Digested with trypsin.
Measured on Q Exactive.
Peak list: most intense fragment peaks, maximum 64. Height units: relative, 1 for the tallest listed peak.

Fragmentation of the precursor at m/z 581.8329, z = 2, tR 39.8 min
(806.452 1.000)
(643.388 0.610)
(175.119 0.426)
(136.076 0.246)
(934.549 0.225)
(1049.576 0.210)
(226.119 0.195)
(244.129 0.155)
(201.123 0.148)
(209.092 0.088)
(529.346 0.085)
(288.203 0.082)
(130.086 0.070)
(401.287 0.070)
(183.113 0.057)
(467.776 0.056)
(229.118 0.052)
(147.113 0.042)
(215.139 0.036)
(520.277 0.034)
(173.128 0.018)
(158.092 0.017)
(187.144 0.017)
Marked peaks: 136.076 [imm(Y)] | 158.092 [y1-NH3+] | 175.119 [y1+] | 201.123 [a2+] | 229.118 [b2+] | 244.129 [N[+0.9840]K internal] | 288.203 [y2+] | 401.287 [y3+] | 467.776 [y7++] | 520.277 [b4+] | 529.346 [y4+] | 643.388 [y5+] | 806.452 [y6+] | 934.549 [y7+] | 1049.576 [y8+]
Assignment: IN[+0.9840]KYNQLLR, confident
Modifications: deamidation on N2; Elemental formula: C52H87N15O15; Explained intensity: 87%; Cleavages seen: 8 of 8; Observed mass: 1161.651 Da